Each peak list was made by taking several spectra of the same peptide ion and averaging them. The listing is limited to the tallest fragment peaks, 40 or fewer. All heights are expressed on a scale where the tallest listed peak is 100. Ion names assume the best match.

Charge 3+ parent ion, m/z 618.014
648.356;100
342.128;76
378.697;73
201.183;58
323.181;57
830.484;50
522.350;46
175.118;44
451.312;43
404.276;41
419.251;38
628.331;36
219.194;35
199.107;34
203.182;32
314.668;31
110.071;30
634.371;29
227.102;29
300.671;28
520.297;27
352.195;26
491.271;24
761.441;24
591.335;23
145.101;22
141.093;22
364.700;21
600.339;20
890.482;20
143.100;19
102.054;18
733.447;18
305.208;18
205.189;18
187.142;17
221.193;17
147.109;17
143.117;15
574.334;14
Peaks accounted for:
y1 451.312
y2 522.350
b1 419.251
b2 520.297
b3 591.335
b4 648.356
b5 761.441
b6 890.482
a5 733.447
int. PED 342.128
imm. E 102.054
whole tag 305.208
Top hit: (itraq8)-NTAGIEPEDVAK(itraq8), 99%
Mods: an iTRAQ 8-plex tag on the N-terminus and an iTRAQ 8-plex tag on K12 | Molecular formula: C66[13C]14H134N20[15N]2O27 | Bond coverage: 8 of 11

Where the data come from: The sample was prepared from Arabidopsis thaliana. Acquired with HCD fragmentation.